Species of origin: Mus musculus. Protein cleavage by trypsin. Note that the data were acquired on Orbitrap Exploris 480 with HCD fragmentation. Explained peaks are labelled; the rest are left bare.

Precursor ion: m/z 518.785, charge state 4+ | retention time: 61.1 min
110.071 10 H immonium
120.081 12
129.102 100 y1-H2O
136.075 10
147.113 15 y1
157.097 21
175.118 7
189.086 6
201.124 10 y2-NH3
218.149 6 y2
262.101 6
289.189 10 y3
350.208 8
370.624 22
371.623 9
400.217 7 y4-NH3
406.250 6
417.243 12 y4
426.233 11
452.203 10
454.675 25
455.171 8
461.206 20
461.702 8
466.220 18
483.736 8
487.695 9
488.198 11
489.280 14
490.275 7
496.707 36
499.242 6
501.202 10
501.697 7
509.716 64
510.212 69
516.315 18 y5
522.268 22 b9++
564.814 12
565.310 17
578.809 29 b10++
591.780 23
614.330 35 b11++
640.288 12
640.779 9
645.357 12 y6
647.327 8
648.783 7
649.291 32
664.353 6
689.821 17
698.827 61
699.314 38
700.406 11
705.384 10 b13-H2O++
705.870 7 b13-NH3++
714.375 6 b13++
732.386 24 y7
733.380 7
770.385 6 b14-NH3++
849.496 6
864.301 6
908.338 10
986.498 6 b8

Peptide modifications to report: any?
The answer is no.

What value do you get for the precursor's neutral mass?
M = (m/z − 1.00728) × 4 = 2071.111 Da.

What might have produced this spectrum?
1. IQDLEHHLGLALSEVQAAK (prob. 99%)

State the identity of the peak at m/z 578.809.
That's b10++ at m/z 578.809, in other words the first 10 residues (IQDLEHHLGL), charge 2+.

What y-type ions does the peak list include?
y1, y2, y3, y4, y5, y6 and y7.